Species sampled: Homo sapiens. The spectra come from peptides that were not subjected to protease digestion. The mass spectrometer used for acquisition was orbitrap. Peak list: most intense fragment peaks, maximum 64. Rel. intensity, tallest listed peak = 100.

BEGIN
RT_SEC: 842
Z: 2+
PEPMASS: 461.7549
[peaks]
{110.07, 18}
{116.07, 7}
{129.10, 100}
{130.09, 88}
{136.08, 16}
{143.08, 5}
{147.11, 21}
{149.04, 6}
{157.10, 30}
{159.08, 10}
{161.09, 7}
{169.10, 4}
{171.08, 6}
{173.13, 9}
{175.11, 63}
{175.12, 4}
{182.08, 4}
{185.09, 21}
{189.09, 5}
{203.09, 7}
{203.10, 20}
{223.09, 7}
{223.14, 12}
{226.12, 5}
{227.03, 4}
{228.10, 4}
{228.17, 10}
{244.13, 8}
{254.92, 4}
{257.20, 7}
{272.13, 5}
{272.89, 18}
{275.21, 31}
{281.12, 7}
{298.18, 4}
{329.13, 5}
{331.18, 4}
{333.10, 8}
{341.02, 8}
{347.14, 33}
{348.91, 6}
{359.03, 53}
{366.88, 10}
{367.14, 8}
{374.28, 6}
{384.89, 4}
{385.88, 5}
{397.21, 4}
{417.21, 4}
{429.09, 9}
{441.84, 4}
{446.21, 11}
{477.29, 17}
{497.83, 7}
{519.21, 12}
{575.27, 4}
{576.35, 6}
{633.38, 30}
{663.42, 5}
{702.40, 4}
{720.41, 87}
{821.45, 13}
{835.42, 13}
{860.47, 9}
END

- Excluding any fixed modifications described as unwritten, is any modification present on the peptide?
  Nope.

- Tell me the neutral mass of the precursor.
  921.495 Da, where the mass equals 2 times (m/z − 1.00728).

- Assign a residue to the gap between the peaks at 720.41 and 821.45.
  Measured gap 101.04 versus residue mass 101.05: a match to threonine (T).

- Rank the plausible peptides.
  #1 TTSGVCVKK - 99%

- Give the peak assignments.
  147.11 y1
275.21 y2
374.28 y3
477.29 y4
576.35 y5
633.38 y6
720.41 y7
821.45 y8
203.10 b2
129.10 y1-18
130.09 y1-17
257.20 y2-18
702.40 y7-18
185.09 b2-18
272.13 b3-18
175.11 a2
157.10 GV internal
161.09 TS-28 internal
171.08 TS-18 internal
189.09 TS internal
203.09 VC internal
226.12 SGV-18 internal
228.17 VK internal
244.13 SGV internal
331.18 CVK internal
347.14 SGVC internal

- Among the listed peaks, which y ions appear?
  y1, y2, y3, y4, y5, y6, y7 and y8.